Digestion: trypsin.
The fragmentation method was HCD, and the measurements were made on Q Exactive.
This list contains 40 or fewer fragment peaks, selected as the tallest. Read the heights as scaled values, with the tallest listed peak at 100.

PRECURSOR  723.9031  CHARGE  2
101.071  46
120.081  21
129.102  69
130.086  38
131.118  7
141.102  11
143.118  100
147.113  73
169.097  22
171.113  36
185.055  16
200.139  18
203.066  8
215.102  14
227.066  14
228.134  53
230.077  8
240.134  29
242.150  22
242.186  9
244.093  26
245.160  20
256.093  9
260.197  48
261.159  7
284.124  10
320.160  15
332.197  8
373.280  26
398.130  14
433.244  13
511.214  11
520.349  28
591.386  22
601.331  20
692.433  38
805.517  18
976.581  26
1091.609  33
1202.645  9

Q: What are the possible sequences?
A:
1. GGIQDGNLTAFLIK, probability 99%

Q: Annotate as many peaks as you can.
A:
mz,ion
143.12,int(GI-CO)
147.11,y1
129.10,y1-H2O
228.13,b3
260.20,y2
101.07,Q immonium
130.09,y1-NH3
692.43,y6
171.11,int(GI)
1091.61,y10
520.35,y4
244.09,int(QD)
373.28,y3
976.58,y9
591.39,y5
242.15,int(IQ)
120.08,F immonium
601.33,y11-H2O 2+
805.52,y7
200.14,a3
320.16,int(TAF)
433.24,int(LTAF)
511.21,b6-NH3
1202.65,y11-NH3
242.19,y2-H2O
332.20,int(AFL)
261.16,int(FL)

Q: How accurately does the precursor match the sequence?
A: Theory gives m/z 723.9012; the error is then +2.6 ppm.

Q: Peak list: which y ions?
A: y1, y2, y3, y4, y5, y6, y7, y9 and y10.

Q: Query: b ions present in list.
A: b3.

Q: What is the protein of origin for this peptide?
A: 3',5'-cyclic-nucleotide phosphodiesterase (VSAL_I1607, B6ELX2), residues 34 to 47.